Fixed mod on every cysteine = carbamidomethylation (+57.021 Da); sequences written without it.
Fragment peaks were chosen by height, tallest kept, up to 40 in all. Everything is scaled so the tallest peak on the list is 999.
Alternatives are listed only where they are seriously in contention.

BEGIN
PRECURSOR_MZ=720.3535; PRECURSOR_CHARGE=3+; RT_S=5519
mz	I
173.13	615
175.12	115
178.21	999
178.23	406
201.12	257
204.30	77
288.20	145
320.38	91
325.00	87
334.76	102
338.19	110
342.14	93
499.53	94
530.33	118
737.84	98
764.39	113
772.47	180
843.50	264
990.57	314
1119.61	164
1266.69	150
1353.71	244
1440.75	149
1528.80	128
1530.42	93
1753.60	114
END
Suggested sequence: SLMDNASSSFEFAK[+114.0429]ELIR
Confidence: 99%
Modifications: a diglycine remnant of ubiquitin on K14 | Formula: C93H147N25O32S | Monoisotopic mass: 2158.0365 Da | Mass error: +1.0 ppm | Explained intensity: 53% | Bond coverage: 12 of 17 | Protein: Intraflagellar transport protein 56 (IFT56, A0AVF1) | Precursor neutral mass: 2158.039 Da
Fragment matches: 173.13 a2+ | 175.12 y1+ | 201.12 b2+ | 288.20 y2+ | 530.33 y4+ | 764.39 y12++ | 772.47 y5+ | 843.50 y6+ | 990.57 y7+ | 1119.61 y8+ | 1266.69 y9+ | 1353.71 y10+ | 1440.75 y11+

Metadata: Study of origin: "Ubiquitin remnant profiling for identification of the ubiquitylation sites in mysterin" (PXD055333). Source species: Homo sapiens. Conditions of this sample: strain: HEK293T; material: cells; genotype: mysterin RING finger and RZ finger mutant (H4014N/H4509A) overexpression; extract: K-ε-GG ubiquitin remnant peptide enrichment. The protease here was trypsin. Spectra were acquired by HCD fragmentation; the instrument was Orbitrap Fusion Lumos.